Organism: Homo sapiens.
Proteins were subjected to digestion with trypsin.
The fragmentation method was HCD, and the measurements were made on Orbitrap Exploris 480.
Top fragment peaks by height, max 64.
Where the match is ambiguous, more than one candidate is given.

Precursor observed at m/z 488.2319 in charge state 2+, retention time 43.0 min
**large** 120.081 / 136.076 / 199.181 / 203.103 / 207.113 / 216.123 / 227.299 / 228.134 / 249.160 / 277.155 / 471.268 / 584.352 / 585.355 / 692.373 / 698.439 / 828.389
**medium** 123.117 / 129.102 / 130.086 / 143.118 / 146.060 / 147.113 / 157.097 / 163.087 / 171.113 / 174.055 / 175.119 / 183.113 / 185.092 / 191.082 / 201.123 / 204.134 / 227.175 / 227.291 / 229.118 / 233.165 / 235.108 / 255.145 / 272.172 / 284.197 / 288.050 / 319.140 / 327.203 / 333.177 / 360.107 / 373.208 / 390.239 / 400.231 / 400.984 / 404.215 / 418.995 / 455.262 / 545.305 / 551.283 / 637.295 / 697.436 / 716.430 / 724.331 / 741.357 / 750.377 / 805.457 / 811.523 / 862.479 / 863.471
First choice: FSW(+3.99)FAGEK [fair]
Precursor neutral mass: 974.449 Da
Marked peaks:
  120.081 Imm-F
  828.389 y7+
  207.113 a2+
  741.357 y6+
  147.113 y1+
  235.108 b2+
  129.102 y1-H2O+
  130.086 y1-NH3+
  551.283 y5+
  404.215 y4+
  333.177 y3+
  724.331 y6-NH3+